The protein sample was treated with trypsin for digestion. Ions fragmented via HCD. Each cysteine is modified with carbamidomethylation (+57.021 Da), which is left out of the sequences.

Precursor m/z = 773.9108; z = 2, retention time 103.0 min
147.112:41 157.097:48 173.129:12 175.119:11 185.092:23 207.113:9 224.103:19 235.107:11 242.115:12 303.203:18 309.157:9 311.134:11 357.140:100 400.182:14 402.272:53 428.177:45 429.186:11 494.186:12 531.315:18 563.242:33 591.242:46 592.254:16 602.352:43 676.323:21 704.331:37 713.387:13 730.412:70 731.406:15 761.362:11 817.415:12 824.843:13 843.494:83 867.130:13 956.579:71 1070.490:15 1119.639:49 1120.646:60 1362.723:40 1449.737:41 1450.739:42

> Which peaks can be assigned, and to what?
y1 147.11
y3 303.20
y4 402.27
y5 531.32
y6 602.35
y7 730.41
y8 843.49
y9 956.58
y10 1119.64
y13 1362.72
y14 1449.74
b2 185.09
b3 242.12
b4 357.14
b5 428.18
b6 591.24
b7 704.33
b8 817.42
y7-NH3 713.39
b3-H2O 224.10
a2 157.10
a5 400.18
int AY-CO 207.11
int AY 235.11
y10 13C 1120.65
y14 13C 1450.74

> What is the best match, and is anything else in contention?
PSGDAYLIQAEVGVK (secure, 99%)